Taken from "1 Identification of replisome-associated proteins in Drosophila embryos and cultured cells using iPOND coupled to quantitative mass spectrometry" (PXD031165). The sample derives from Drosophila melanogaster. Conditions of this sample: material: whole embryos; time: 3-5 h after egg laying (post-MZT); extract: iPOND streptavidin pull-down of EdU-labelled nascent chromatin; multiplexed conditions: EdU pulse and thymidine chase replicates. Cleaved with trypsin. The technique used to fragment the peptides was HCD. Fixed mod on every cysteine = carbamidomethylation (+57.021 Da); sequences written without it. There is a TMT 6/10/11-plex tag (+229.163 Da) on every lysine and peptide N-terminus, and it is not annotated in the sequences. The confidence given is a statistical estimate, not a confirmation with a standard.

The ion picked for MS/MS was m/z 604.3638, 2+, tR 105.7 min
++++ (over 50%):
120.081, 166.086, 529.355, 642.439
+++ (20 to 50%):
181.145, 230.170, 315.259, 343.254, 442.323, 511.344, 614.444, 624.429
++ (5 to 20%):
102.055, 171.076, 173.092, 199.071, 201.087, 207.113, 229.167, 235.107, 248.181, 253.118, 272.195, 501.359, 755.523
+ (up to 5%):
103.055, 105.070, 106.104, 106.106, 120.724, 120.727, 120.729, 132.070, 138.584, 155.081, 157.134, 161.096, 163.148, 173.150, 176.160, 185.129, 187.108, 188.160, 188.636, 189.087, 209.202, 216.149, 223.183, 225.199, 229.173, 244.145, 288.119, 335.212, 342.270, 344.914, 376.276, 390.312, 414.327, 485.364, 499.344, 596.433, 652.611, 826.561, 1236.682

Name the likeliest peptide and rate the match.
IVSIIAESF (90%)

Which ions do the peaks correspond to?
102.055: imm. E
120.081: imm. F
157.134: int IA-CO
166.086: y1
173.092: int AE-CO
185.129: int IA
187.108: int VS
201.087: int AE
230.170: tag ion
235.107: y2-H2O
253.118: y2
288.119: int AES
315.259: a1
343.254: b1
414.327: a2
442.323: b2
501.359: a3
511.344: b3-H2O
529.355: b3
614.444: a4
624.429: b4-H2O
642.439: b4
755.523: b5
826.561: b6

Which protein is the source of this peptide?
FI07923p (Karybeta3, Q9VN44), residues 1040 to 1048.